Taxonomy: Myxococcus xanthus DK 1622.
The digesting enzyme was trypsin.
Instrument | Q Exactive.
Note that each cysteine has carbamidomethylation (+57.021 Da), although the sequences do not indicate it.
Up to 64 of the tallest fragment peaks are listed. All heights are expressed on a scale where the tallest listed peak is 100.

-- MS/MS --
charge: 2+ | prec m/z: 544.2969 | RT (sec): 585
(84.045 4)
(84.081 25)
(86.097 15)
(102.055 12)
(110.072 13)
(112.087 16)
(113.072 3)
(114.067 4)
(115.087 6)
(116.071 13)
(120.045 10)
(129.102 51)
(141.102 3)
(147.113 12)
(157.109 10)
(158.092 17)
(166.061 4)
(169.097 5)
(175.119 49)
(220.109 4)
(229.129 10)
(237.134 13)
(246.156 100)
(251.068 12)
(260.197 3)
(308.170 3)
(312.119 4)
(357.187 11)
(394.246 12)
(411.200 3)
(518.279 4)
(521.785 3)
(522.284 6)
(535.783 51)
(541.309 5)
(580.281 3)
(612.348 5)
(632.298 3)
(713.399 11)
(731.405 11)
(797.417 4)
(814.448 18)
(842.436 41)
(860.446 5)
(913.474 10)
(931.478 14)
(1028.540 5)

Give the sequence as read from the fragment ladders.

Given a precursor m/z of 544.2969 and a charge of 2+, the neutral mass equals 1086.579 Da.

We read the y series from the C-terminus, starting from water plus a proton (19.018):
y1 175.119: +156.101 = R
y2 246.156: +71.037 = A
y 731.405: +485.249 = a stretch of undetermined residues
y 860.446: +129.041 = E
y 931.478: +71.032 = A
Intact peptide (MH+) less the final y ion: 156.11 = R

Stepping through the b ions from the N-terminus, beginning from a proton (1.007):
b 357.187: +356.180 = a stretch of undetermined residues
b 541.309: +184.122 = a gap that fits A + L/I (order open)
b 612.348: +71.039 = A
b 713.399: +101.051 = T
b 842.436: +129.037 = E
b 913.474: +71.038 = A
From the last b ion to the whole peptide (MH+, less water): 156.10 = R

These steps get as far as RAE[184.122]ATEAR, leaving the gaps open.

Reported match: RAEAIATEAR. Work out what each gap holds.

184.122 = AI (calculated 184.121)
Calculated mass 1086.578 Da; observed 1086.579 Da.

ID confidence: 99%
Fragment matches: immonium E-H2O (84.045), immonium L/I (86.097), immonium E (102.055), immonium R-NH3 (112.087), y1-H2O (157.109), y1-NH3 (158.092), y1 (175.119), y2-NH3 (229.129), y2 (246.156), b3 (357.187), b4-NH3 (411.200), prec-NH3^2+ (535.783), b5 (541.309), b6 (612.348), b7 (713.399), y7 (731.405), b8 (842.436), y8 (860.446), b9 (913.474), y9 (931.478)